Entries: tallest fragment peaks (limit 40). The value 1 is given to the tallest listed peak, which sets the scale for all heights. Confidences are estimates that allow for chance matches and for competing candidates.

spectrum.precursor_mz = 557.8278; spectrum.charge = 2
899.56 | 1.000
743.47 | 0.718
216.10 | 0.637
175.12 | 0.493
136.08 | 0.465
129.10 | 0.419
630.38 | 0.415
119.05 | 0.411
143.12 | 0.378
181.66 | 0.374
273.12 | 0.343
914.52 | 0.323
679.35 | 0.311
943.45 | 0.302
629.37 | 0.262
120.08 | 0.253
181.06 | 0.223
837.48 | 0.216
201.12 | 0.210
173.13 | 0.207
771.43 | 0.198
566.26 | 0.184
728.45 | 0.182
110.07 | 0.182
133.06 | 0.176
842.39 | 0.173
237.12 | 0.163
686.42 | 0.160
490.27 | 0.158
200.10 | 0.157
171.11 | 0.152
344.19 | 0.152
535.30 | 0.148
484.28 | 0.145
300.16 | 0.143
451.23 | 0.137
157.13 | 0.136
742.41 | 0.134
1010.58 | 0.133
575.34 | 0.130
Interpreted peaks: 630.38 y6+ | 743.47 y7+ +L | 899.56 y9+ +GV | 216.10 b2+ +SQ | 273.12 b3+ +G | 129.10 y1-H2O+ | 1010.58 y10-NH3+ | 300.16 int. AVE
Assignment: SQGVLAVEALK, moderate, 70%

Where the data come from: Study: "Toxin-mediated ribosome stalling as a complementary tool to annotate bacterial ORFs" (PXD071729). Origin (species): Mycobacterium tuberculosis H37Rv. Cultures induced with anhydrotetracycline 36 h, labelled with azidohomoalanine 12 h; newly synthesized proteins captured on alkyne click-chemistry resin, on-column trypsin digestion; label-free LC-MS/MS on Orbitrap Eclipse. The enzyme used for digestion was trypsin. Which instrument? Orbitrap Eclipse.